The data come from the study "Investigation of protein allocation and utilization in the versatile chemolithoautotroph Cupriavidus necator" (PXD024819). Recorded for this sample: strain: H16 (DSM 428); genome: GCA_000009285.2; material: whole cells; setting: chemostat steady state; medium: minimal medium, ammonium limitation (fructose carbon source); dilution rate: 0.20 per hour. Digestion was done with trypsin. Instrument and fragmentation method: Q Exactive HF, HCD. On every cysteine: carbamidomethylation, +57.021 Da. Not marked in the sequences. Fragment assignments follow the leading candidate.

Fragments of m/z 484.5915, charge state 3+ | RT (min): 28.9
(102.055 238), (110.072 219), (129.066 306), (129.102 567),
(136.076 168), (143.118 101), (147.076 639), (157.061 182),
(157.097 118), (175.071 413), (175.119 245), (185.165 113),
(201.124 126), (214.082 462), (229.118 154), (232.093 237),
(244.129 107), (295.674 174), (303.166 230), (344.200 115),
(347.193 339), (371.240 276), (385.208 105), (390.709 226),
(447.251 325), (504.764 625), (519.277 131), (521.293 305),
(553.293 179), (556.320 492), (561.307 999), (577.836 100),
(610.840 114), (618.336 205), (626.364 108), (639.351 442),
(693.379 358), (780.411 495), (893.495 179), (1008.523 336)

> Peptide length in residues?
Length: 14 residues.

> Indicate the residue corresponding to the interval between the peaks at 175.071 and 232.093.
For a gap of 57.022, the match is glycine (G), with residue mass 57.021.

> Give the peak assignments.
y(10) 2+ 561.307, a(2) 147.076, y(9) 2+ 504.764, internal GV-CO 129.102, y(7) 780.411, y(5) 556.320, b(3)-H2O 214.082, y(12) 2+ 639.351, b(2) 175.071, y(6) 693.379, y(6) 2+ 347.193, y(9) 1008.523, y(8) 2+ 447.251, y(3) 371.240, y(1) 175.119, b(3) 232.093, y(7) 2+ 390.709, Imm-H 110.072, b(2)-H2O 157.061, y(8) 893.495, internal ID 229.118, internal LS 201.124, internal GV 157.097, y(11) 2+ 610.840, internal SGV 244.129, internal GVID 385.208

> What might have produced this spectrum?
SSGVIDLSHGQPVR
Match confidence: 99%

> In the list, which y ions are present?
y1, y3, y5, y6, y7, y8, y9, y10, y11 and y12.

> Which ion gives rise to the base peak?
Ion y(10) 2+ is the peak at m/z 561.307: the last 10 residues (IDLSHGQPVR), charge 2+.